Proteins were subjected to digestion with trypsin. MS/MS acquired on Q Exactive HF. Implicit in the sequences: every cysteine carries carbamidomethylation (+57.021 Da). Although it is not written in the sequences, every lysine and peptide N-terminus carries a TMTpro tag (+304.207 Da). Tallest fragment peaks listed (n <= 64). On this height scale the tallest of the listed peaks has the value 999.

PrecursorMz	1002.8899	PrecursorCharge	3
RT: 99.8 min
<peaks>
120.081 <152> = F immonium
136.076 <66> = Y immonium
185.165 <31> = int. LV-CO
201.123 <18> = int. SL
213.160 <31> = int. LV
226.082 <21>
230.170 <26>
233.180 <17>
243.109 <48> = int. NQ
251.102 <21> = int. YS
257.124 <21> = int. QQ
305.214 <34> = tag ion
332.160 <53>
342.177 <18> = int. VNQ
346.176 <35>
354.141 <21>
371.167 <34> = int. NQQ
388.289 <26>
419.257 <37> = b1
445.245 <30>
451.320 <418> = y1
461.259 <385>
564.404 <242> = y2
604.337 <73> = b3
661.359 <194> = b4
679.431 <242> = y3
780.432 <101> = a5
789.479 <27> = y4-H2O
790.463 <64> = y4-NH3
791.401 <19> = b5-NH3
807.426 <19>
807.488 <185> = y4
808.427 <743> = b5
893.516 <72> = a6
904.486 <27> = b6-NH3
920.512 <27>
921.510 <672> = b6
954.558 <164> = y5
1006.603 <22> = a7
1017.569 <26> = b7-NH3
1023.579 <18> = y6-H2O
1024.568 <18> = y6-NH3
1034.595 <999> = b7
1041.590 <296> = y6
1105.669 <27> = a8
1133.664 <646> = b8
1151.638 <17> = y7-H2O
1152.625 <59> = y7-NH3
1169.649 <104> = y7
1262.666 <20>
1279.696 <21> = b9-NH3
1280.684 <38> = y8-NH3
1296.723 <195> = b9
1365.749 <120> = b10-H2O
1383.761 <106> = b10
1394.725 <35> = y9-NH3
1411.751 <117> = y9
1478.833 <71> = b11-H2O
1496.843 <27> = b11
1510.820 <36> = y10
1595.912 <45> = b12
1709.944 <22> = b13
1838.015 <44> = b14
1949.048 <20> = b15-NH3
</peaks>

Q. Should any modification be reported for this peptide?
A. The answer is no.

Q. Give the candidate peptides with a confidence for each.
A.
- NGQGFILVYSLVNQQSFQDIK | firm, 99%

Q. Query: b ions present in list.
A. b1, b3, b4, b5, b6, b7, b8, b9, b10, b11, b12, b13 and b14.